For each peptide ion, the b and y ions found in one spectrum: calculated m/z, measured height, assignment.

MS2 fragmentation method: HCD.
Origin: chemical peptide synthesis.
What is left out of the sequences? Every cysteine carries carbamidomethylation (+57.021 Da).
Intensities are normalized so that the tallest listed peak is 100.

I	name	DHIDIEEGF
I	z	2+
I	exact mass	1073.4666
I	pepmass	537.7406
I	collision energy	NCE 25
mass/charge Abund       ion
166.086     100         y1
223.108     67          y2
723.331     57          b6
852.373     56          b7
909.395     54          b8
594.288     41          b5
481.204     22          b4
366.177     12          b3
253.093     10          b2
352.150     9           y3
426.690     7           b7^2
362.169     3           b6^2
822.388     1           y7

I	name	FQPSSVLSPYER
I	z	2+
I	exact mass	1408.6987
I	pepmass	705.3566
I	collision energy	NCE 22
mass/charge Abund       ion
567.793     100         y10^2
1134.579    69          y10
276.134     56          b2
651.310     10          y5
764.394     10          y6
564.278     5           y4
950.494     4           y8
646.320     3           b6
759.404     3           b7
863.462     3           y7
1037.526    2           y9
631.822     1           y11^2
846.436     1           b8

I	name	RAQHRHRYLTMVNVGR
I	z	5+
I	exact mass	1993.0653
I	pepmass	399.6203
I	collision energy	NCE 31
mass/charge Abund       ion
440.578     100         b10^3
232.140     93          y2
484.258     70          b11^3
445.252     49          y4
175.119     40          y1
555.295     40          b13^3
331.209     39          y3
406.895     17          b9^3
517.281     17          b12^3
725.883     9           b11^2
660.363     8           b10^2
369.201     7           b8^3
314.846     6           b7^3
325.186     5           b5^2
166.108     4           y3^2
544.320     4           y5
493.263     3           b4
356.204     2           b3
393.715     2           b6^2
449.243     2           y11^3
471.766     2           b7^2
609.839     2           b9^2
223.130     1           y4^2
588.318     1           b14^3
775.418     1           b12^2

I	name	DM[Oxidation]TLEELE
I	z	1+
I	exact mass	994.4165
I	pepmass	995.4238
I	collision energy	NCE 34
mass/charge Abund       ion
364.117     100         b3
263.070     96          b2
477.201     19          b4
606.244     18          b5
261.145     16          y2
148.060     13          y1
735.287     8           b6

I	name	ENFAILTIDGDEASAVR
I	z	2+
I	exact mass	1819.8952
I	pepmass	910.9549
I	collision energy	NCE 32
mass/charge Abund       ion
1246.627    100         y12
1133.543    93          y11
804.385     64          y8
919.412     63          y9
1032.496    41          y10
391.161     40          b3
244.093     37          b2
462.198     35          b4
632.336     31          y6
1359.711    27          y13
575.282     17          b5
175.119     15          y1
503.294     13          y5
1430.749    12          y14
432.257     6           y4
747.363     5           y7
345.224     4           y3
688.366     4           b6
274.187     2           y2

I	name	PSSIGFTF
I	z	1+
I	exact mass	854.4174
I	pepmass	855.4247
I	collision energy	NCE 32
mass/charge Abund       ion
272.124     100         b3
267.134     37          y2
185.092     32          b2
385.208     29          b4
589.298     29          b6
442.230     23          b5
690.346     18          b7
166.086     8           y1
584.308     6           y5
471.224     5           y4